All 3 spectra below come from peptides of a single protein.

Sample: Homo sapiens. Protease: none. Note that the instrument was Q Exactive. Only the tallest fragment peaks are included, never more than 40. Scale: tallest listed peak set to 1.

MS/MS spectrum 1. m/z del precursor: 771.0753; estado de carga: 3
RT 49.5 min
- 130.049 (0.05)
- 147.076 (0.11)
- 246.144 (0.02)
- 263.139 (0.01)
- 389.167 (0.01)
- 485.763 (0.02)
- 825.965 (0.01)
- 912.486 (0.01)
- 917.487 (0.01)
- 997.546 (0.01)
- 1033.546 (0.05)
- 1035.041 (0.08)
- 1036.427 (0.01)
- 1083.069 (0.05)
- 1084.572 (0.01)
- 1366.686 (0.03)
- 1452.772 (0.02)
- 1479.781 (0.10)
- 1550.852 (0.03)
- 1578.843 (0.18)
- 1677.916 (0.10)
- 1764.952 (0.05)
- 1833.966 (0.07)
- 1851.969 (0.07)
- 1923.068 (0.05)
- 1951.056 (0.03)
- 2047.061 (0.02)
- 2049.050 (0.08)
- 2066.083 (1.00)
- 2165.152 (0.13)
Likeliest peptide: RPRDQAVFPQNGLVVSSVDVQ
Confidence: high
Assigned peaks: 130.049 y(1)-NH3 | 147.076 y(1) | 246.144 y(2) | 389.167 int. SSVD | 485.763 b(8)++ | 917.487 b(17)-H2O++ | 1033.546 b(19)++ | 1083.069 b(20)++ | 1366.686 b(12) | 1479.781 b(13) | 1550.852 a(14) | 1578.843 b(14) | 1677.916 b(15) | 1764.952 b(16) | 1833.966 b(17)-H2O | 1851.969 b(17) | 1951.056 b(18) | 2049.050 b(19)-NH3 | 2066.083 b(19) | 2165.152 b(20)

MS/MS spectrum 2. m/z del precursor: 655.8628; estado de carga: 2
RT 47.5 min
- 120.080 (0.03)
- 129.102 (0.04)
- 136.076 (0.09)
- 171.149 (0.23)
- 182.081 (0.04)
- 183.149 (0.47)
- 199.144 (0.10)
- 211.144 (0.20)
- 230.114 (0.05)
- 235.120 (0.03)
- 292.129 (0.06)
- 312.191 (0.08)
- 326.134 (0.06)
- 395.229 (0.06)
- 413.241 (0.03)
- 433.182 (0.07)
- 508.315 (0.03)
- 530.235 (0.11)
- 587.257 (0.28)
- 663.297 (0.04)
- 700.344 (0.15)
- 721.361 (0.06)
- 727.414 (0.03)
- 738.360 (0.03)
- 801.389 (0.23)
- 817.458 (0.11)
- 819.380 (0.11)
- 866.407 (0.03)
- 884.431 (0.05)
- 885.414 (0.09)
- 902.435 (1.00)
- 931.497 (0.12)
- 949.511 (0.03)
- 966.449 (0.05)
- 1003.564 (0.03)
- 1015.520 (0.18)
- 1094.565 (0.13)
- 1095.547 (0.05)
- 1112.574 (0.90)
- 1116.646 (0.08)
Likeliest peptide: VVPITTLGPHNY
Confidence: high
Assigned peaks: 136.076 imm Y | 171.149 a(2) | 182.081 y(1) | 183.149 int. PI-CO | 199.144 b(2) | 211.144 int. PI | 235.120 int. PH | 312.191 int. PIT | 413.241 int. PITT | 433.182 y(3) | 530.235 y(4) | 587.257 y(5) | 700.344 y(6) | 801.389 y(7) | 884.431 y(8)-H2O | 885.414 y(8)-NH3 | 902.435 y(8) | 1015.520 y(9) | 1094.565 y(10)-H2O | 1095.547 y(10)-NH3 | 1112.574 y(10)

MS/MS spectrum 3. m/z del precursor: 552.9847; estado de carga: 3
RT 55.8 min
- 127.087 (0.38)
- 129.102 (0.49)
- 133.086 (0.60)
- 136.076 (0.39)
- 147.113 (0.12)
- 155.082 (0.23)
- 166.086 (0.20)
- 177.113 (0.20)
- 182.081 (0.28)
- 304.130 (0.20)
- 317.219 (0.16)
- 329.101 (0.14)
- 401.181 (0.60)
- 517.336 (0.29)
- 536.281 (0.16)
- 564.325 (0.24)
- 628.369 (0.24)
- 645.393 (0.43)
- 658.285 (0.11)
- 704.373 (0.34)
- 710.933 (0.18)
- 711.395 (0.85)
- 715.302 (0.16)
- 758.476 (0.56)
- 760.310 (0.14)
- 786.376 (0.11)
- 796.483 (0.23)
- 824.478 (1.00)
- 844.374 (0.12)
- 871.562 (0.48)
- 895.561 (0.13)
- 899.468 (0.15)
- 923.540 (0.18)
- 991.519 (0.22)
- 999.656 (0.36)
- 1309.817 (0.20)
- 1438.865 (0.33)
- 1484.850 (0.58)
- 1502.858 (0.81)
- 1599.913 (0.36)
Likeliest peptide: GPEM[Oxidation]QVKLLQSLGLK
Confidence: high
Assigned peaks: 127.087 a(2) | 129.102 y(1)-H2O | 147.113 y(1) | 155.082 b(2) | 317.219 y(3) | 517.336 y(5) | 628.369 y(6)-NH3 | 645.393 y(6) | 658.285 b(6) | 758.476 y(7) | 786.376 b(7) | 871.562 y(8) | 899.468 b(8) | 999.656 y(9) | 1309.817 y(12)-CH4SO | 1438.865 y(13)-CH4SO | 1484.850 y(13)-H2O | 1502.858 y(13) | 1599.913 y(14)

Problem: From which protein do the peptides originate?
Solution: Major vault protein (MVP, Q14764).

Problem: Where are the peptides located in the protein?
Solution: VVPITTLGPHNY (270-281), RPRDQAVFPQNGLVVSSVDVQ (621-641), GPEMQVKLLQSLGLK (814-828).

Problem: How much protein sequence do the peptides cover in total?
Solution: The peptides cover 48 of the 893 residues, i.e. 5%.